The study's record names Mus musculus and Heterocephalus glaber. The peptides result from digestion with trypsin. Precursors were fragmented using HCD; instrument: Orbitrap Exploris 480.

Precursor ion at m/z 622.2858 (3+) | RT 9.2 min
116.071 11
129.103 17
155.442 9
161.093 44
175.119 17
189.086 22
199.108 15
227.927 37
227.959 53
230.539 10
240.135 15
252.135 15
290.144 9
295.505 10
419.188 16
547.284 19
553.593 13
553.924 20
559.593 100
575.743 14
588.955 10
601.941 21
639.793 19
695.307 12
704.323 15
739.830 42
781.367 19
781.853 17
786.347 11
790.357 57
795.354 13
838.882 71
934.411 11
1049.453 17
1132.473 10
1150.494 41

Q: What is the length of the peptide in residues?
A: Residue count: 16.

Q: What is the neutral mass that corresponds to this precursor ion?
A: Taking the proton mass 1.00728 off the m/z and then multiplying by 3 gives 1863.836 Da.

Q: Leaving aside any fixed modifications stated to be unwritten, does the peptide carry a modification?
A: Negative.

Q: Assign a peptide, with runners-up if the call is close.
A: TSPTAEKTDEEEKEDR (confidence 0.99)

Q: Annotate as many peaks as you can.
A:
ion	m/z
y1 +R	175.12
y2 +D	290.14
y3 +E	419.19
y4 +K	547.28
y7 +EEE	934.41
y8 +D	1049.45
y9 +T	1150.49
y9²⁺	575.74
y10²⁺ +K	639.79
y11²⁺ +E	704.32
y12²⁺ +A	739.83
y13²⁺ +T	790.36
y14²⁺ +P	838.88
y14³⁺	559.59
b2 +TS	189.09
y9-H2O	1132.47
y11-H2O²⁺	695.31
y13-H2O²⁺	781.37
y13-NH3²⁺	781.85
a2	161.09
int(PT)	199.11